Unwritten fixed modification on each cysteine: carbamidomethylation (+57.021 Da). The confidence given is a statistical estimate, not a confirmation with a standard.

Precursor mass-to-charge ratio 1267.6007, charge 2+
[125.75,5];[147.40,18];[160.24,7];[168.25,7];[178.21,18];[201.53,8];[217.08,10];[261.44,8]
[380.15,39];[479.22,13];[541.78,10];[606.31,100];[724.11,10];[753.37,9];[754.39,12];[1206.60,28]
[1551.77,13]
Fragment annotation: 606.31 y6; 753.37 y7 +F; 1206.60 y11; 217.08 b2 +SE; 380.15 b3 +Y; 479.22 b4 +V
Top candidate: SEYVLYDLSSGNPNELFPTSSSK - probable, 90%
Modifications: none; Precursor error: +0.3 ppm; Bond coverage: 6 of 22; Source protein: Vam6/Vps39-like protein (LOC113496082, A0A7E5VRT2); Species: Trichoplusia ni; Precursor neutral mass: 2533.187 Da; Order taken from the database: S1-E2, L5-N12, P13-L16, P18-K23

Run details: Species in the dataset: Spodoptera frugiperda and Trichoplusia ni. Experimental condition: strain: High Five; material: cells; extract: tryptic peptides, high pH reversed-phase prefractionated; method: MaxQuant Andromeda peak list, HCD FTMS. Enzymatic digestion was performed using trypsin. These are deconvoluted peaks, so an ion of higher charge, the precursor included, can appear at its 1+ m/z.